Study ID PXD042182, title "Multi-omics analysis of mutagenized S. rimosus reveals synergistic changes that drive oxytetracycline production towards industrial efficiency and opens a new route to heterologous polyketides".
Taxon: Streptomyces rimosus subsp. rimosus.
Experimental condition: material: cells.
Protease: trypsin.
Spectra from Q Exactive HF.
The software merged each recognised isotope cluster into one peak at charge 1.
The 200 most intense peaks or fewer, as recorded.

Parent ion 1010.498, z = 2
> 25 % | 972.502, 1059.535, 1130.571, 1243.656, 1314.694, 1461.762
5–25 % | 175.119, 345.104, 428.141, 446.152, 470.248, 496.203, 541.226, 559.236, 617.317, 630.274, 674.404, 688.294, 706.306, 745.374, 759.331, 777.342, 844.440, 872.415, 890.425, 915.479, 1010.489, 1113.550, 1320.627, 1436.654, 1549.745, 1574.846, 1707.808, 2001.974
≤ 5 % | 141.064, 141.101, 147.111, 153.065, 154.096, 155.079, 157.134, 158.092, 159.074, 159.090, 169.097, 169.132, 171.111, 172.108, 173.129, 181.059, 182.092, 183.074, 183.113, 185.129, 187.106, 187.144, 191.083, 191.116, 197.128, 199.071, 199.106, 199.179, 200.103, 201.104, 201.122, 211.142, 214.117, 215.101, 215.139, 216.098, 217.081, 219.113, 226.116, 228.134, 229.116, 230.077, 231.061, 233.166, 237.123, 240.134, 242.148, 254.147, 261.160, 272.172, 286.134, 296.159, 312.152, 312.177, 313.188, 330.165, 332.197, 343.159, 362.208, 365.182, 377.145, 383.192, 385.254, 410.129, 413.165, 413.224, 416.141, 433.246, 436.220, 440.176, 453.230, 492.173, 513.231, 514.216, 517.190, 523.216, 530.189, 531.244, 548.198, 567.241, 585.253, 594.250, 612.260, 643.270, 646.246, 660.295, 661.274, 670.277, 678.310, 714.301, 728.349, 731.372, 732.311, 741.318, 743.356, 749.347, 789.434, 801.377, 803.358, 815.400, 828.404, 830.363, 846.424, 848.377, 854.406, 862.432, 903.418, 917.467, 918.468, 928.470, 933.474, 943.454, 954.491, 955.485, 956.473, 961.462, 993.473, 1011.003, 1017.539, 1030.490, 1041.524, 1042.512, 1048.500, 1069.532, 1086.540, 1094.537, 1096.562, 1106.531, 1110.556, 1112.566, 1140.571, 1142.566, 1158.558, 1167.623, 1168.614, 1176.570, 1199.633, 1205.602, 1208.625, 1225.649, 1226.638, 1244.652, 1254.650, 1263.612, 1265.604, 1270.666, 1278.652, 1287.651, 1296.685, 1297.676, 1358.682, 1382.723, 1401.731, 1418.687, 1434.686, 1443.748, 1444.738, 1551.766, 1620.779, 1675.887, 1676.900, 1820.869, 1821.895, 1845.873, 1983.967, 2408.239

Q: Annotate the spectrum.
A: 175.119 (y1 +R), 312.177 (y2 +H), 413.224 (y3 +T), 470.248 (y4 +G), 617.317 (y5 +F), 745.374 (y6 +Q), 844.440 (y7 +V), 915.479 (y8 +A), 972.502 (y9 +G), 1059.535 (y10 +S), 1130.571 (y11 +A), 1243.656 (y12 +L), 1314.694 (y13 +A), 1461.762 (y14 +F), 1574.846 (y15 +L), 1675.887 (y16 +T), 230.077 (b3 +GGD), 345.104 (b4 +D), 446.152 (b5 +T), 559.236 (b6 +L), 706.306 (b7 +F), 777.342 (b8 +A), 890.425 (b9 +L), 961.462 (b10 +A), 1048.500 (b11 +S), 1845.873 (b19), 158.092 (y1-NH3), 728.349 (y6-NH3), 954.491 (y9-H2O), 1041.524 (y10-H2O), 1042.512 (y10-NH3), 1112.566 (y11-H2O), 1113.550 (y11-NH3), 1225.649 (y12-H2O), 1226.638 (y12-NH3), 1296.685 (y13-H2O), 1297.676 (y13-NH3), 1443.748 (y14-H2O), 1444.738 (y14-NH3), 428.141 (b5-H2O), 541.226 (b6-H2O), 688.294 (b7-H2O), 759.331 (b8-H2O), 872.415 (b9-H2O), 943.454 (b10-H2O), 1030.490 (b11-H2O), 531.244 (a6), 678.310 (a7), 749.347 (a8), 862.432 (a9), 933.474 (a10), 157.134 (AL-CO internal), 185.129 (AL internal), 187.144 (TL-CO internal), 197.128 (TL-H2O internal), 199.071 (DT-H2O internal), 215.139 (TL internal), 216.098 (ASG internal), 217.081 (DT internal), 219.113 (FA internal), 228.134 (VQ internal), 231.061 (DD internal), 233.166 (LF-CO internal), 261.160 (LF internal), 330.165 (DTL internal), 332.197 (LFA internal), 362.208 (TLF internal), 433.246 (TLFA internal), 1244.652 (y12 iso1), 1676.900 (y16 iso1)

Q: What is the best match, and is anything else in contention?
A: GGDDTLFALASGAVQFGTHR
Assignment confidence: 99%

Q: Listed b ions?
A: b3, b4, b5, b6, b7, b8, b9, b10, b11 and b19.

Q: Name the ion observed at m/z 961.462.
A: The peak at m/z 961.462 is the ion b10, which here means the first 10 residues (GGDDTLFALA), charge 1+.

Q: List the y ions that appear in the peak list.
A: y1, y2, y3, y4, y5, y6, y7, y8, y9, y10, y11, y12, y13, y14, y15 and y16.